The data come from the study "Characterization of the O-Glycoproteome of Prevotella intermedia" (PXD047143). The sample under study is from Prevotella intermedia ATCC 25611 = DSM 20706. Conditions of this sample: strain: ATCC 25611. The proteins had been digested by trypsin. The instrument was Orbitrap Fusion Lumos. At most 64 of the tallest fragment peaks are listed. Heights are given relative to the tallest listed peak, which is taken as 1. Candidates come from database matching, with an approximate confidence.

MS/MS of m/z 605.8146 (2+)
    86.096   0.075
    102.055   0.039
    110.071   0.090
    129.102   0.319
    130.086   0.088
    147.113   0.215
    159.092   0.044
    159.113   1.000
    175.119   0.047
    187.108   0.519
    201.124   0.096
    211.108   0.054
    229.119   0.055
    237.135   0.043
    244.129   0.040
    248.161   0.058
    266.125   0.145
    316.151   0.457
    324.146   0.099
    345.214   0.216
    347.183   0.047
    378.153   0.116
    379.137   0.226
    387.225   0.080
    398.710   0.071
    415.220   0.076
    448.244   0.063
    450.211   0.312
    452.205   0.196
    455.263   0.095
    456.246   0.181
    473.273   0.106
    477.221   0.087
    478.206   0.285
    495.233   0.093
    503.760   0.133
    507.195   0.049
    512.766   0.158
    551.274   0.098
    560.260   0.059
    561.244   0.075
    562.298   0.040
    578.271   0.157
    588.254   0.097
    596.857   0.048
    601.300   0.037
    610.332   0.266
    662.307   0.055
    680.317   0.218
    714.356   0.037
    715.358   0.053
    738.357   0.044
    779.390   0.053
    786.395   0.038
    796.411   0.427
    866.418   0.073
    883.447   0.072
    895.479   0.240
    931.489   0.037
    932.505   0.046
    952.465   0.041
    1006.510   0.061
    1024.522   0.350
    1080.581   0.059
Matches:
* SVEVWHQPTK | 99%
PTMs: none
Calculated monoisotopic mass: 1209.6142 Da
Precursor error: +0.4 ppm
Matched intensity: 72%
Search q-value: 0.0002
Neutral mass: 1209.615 Da
Specificity: one end was not made by the enzyme
Peaks accounted for: 102.055 [imm(E)], 110.071 [imm(H)], 129.102 [y1-H2O], 130.086 [y1-NH3], 147.113 [y1], 159.092 [imm(W)], 159.113 [a2], 187.108 [b2], 201.124 [internal VE-CO], 211.108 [internal VE-H2O], 229.119 [internal VE], 248.161 [y2], 266.125 [internal HQ], 316.151 [b3], 324.146 [internal WH], 345.214 [y3], 387.225 [a4], 398.710 [y6++], 415.220 [b4], 448.244 [y7++], 452.205 [internal WHQ], 455.263 [y4-H2O], 456.246 [y4-NH3], 473.273 [y4], 503.760 [y8-H2O++], 512.766 [y8++], 551.274 [internal VWHQ], 562.298 [y9++], 601.300 [b5], 610.332 [y5], 738.357 [b6], 779.390 [y6-NH3], 796.411 [y6], 866.418 [b7], 895.479 [y7], 1006.510 [y8-H2O], 1024.522 [y8]